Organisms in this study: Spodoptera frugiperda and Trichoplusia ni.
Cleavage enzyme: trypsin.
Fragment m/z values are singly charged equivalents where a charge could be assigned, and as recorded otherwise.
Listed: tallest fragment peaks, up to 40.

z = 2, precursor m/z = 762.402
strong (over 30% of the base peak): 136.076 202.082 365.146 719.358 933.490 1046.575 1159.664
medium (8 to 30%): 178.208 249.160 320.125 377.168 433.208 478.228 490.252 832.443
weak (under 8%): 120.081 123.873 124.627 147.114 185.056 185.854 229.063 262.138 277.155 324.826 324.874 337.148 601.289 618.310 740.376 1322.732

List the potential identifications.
{"SNYILTLTQLDDK": "very strong, 99%"}

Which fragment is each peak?
136.076 imm(Y); 147.114 y1; 185.056 b2-17; 202.082 b2; 249.160 internal YI-28; 262.138 y2; 277.155 internal YI; 337.148 a3; 365.146 b3; 377.168 y3; 478.228 b4; 490.252 y4; 601.289 y5-17; 618.310 y5; 719.358 y6; 832.443 y7; 933.490 y8; 1046.575 y9; 1159.664 y10; 1322.732 y11